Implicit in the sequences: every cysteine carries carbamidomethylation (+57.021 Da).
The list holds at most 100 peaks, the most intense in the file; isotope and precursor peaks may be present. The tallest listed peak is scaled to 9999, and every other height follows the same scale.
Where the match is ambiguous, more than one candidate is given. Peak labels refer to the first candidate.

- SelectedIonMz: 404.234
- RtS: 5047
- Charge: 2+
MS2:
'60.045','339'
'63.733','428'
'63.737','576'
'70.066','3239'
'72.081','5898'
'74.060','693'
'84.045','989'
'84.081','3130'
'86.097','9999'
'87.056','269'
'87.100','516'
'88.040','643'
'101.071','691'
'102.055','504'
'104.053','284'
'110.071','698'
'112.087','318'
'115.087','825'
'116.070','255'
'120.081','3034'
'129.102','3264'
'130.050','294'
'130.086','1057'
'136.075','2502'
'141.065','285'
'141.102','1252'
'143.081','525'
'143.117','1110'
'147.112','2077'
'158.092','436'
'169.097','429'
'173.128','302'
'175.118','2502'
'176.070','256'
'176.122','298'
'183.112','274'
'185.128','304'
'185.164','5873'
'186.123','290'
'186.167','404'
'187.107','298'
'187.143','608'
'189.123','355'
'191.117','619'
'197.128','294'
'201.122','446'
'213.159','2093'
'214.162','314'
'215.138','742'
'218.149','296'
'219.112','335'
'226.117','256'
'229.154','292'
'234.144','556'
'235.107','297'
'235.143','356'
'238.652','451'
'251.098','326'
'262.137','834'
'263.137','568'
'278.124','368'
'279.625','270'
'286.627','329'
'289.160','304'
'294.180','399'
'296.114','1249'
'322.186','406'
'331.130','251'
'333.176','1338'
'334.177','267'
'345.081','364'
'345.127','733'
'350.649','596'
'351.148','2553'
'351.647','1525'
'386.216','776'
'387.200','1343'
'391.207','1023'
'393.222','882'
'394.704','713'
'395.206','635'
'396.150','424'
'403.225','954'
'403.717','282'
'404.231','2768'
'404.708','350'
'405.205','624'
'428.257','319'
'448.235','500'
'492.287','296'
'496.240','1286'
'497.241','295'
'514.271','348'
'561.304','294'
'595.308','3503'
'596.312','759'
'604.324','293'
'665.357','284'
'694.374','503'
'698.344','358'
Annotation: 147.112 -> y1, 262.137 -> y2, 333.176 -> y3, 496.240 -> y4, 595.308 -> y5, 694.374 -> y6, 213.159 -> b2, 129.102 -> y1-H2O, 130.086 -> y1-NH3, 185.164 -> a2, 404.231 -> precursor^2, 235.107 -> internal YA, 235.143 -> internal VY-CO, 263.137 -> internal VY, 334.177 -> internal VYA, 72.081 -> immonium V, 84.081 -> immonium K-NH3, 86.097 -> immonium L/I, 88.040 -> immonium D, 136.075 -> immonium Y, 87.100 -> immonium L/I 13C, 186.167 -> a2 13C, 214.162 -> b2 13C, 497.241 -> y4 13C, 596.312 -> y5 13C
Peptide candidates:
* LVVYADK [secure, 99%]
Mods: none; Chemical formula: C38H62N8O11; Calculated monoisotopic mass: 806.4538 Da; Matched intensity: 51%; Bonds covered: 6 of 6; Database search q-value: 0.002; Measured neutral mass: 806.453 Da; Residues whose order the peaks leave open: none

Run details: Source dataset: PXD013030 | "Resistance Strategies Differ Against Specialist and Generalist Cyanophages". The sample was digested using trypsin. MS instrument: Q Exactive | fragmentation: HCD.